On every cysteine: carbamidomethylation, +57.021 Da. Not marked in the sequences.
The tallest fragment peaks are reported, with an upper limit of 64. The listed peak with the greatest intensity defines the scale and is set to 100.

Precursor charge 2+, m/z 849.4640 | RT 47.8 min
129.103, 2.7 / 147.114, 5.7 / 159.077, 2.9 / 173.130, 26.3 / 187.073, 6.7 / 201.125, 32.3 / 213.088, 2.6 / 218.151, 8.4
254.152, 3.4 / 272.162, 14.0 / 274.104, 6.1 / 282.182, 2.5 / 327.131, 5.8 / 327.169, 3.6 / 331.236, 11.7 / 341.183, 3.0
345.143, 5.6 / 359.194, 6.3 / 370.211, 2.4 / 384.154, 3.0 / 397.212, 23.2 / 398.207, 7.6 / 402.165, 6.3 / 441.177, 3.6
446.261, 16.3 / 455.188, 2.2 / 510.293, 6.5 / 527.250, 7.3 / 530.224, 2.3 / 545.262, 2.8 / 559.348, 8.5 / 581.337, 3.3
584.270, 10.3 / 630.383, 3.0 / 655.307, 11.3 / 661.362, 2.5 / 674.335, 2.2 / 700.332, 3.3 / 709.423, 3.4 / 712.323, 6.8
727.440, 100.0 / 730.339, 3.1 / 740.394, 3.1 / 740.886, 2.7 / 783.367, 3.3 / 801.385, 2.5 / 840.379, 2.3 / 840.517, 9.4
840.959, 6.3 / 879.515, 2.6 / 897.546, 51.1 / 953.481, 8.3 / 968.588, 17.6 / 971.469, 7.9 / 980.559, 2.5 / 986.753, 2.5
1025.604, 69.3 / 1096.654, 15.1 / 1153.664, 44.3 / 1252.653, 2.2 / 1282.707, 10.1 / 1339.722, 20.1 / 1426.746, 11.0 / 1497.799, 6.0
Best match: SLASGEGAGAGLPALDLAK (prob. 99%)
Modifications: none; Molecular formula: C73H124N20O26; Precursor error: +8.2 ppm; Matched intensity: 92%; Bonds covered: 17 of 18; Protein match: Putative hydrolase DDAH2 (DDAH2, O95865); Protein positions: 22-40; Protein's organism: Homo sapiens
Annotated peaks: y1 (147.114), y2 (218.151), y3 (331.236), y4 (446.261), y5 (559.348), y6 (630.383), y7 (727.440), y8 (840.517), y9 (897.546), y10 (968.588), y11 (1025.604), y12 (1096.654), y13 (1153.664), y14 (1282.707), y15 (1339.722), y16 (1426.746), y17 (1497.799), b2 (201.125), b3 (272.162), b4 (359.194), b6 (545.262), b9 (730.339), b10 (801.385), b15 (1252.653), y1-H2O (129.103), y7-H2O (709.423), y15-H2O(2+) (661.362), y17-H2O(2+) (740.394), y17-NH3(2+) (740.886), b3-H2O (254.152), b4-H2O (341.183), b5-H2O (398.207), b6-H2O (527.250), b7-H2O (584.270), b8-H2O (655.307), b9-H2O (712.323), b10-H2O (783.367), b11-H2O (840.379), b12-H2O (953.481), a2 (173.130), precursor-NH3(2+) (840.959), int AS (159.077), int GE (187.073), int SGE (274.104), int LPA (282.182), int ASGE (345.143), int PALD (397.212), int PALDL (510.293)

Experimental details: organism=Homo sapiens. These are HCD spectra.